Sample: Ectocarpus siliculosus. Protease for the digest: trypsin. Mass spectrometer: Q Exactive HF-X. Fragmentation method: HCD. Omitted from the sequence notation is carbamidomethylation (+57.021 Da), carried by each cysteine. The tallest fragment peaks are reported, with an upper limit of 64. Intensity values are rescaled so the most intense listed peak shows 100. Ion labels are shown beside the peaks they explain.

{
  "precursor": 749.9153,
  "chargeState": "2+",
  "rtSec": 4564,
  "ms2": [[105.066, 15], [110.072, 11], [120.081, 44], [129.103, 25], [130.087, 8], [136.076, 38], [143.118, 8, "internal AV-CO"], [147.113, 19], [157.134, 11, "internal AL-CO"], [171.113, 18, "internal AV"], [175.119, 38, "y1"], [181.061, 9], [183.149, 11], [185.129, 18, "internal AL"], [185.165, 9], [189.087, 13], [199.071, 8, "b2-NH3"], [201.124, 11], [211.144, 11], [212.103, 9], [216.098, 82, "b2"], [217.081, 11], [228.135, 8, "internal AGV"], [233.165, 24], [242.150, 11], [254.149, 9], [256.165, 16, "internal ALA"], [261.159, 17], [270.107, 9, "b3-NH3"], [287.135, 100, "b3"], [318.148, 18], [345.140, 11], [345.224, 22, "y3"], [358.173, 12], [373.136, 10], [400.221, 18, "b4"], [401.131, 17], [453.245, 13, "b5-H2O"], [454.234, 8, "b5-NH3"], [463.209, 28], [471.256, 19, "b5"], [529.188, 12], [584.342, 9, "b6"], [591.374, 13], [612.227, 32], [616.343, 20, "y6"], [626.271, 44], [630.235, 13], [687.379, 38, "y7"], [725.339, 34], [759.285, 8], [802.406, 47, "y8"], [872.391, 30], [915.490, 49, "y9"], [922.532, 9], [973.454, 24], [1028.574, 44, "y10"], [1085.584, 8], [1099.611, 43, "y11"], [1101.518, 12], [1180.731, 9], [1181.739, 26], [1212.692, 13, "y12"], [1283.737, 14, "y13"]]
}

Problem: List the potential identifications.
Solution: SQALALLDAGVDAVR
Assignment confidence: near certain, 99%

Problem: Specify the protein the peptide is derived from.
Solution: CBS domain-containing protein (Esi_0060_0117, D8LQV3), residues 311 to 325.

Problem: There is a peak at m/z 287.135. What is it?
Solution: m/z 287.135: b3, the first 3 residues (SQA), charge 1+.